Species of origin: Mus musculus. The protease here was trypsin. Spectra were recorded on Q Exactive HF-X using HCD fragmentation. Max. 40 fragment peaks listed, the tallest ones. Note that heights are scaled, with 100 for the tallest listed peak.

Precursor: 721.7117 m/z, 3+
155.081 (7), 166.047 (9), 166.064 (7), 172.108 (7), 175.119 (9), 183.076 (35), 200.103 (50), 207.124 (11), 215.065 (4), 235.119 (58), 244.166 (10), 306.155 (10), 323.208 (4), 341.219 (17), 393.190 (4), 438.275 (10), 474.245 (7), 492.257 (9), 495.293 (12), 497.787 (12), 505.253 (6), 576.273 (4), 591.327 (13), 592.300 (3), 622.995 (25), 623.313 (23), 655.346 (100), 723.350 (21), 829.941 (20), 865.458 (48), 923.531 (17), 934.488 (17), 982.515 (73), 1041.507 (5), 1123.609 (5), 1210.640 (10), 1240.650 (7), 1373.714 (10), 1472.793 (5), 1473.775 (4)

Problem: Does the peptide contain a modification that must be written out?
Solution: No, none to report.

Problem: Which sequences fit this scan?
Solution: AQPHASVVYSEAGKDKGPPPK (confidence 0.99)

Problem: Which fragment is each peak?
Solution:
* 655.35 = y19+++
* 982.52 = y19++
* 235.12 = internal PH
* 200.10 = b2
* 865.46 = y17++
* 183.08 = b2-NH3
* 623.00 = y18+++
* 829.94 = y16++
* 923.53 = y9
* 341.22 = y3
* 591.33 = internal PHASVV
* 495.29 = y5
* 497.79 = y10++
* 207.12 = internal PH-CO
* 306.16 = internal PHA
* 1210.64 = y12
* 244.17 = y2
* 438.28 = y4
* 1373.71 = y13
* 492.26 = internal PHASV
* 155.08 = internal GP
* 172.11 = a2
* 505.25 = b5
* 1123.61 = y11
* 393.19 = internal PHAS
* 576.27 = b11-H2O++
* 323.21 = y3-H2O